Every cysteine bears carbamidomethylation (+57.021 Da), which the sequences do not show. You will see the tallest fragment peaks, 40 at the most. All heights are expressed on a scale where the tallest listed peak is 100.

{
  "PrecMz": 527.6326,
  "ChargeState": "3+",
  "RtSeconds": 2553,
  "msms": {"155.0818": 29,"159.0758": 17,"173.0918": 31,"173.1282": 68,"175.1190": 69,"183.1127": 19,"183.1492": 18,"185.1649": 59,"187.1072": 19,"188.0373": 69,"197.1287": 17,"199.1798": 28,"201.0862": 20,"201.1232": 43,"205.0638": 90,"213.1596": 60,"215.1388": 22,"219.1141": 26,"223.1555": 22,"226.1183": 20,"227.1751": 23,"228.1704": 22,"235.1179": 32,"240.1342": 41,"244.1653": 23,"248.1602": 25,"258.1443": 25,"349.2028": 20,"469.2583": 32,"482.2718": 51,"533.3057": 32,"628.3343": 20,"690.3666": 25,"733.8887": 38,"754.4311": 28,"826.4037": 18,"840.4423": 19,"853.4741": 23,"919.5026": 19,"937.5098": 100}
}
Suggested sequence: GM(+15.99)VLVKPGSITPHTK - good
Modifications: oxidation on M2
Formula: C70H121N19O20S
Mass error: +0.2 ppm
Cleavages seen: 5 of 14
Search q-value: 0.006
Residues the ladder does not order: G1-M2, V3-V5, P7-T11, P12-H13, T14-K15
Labelled peaks: 937.5098 y9; 205.0638 b2; 482.2718 y4; 240.1342 b3-CH4SO; 469.2583 y9++; 533.3057 y10++; 248.1602 y2; 258.1443 internal GSI; 919.5026 y9-H2O

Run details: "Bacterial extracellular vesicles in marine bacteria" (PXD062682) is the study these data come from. Sample details: organism: marine metagenome; setting: surface seawater, about 6 m depth, South Pacific Ocean. enzyme=trypsin. The fragmentation method was HCD, and the measurements were made on Q Exactive HF.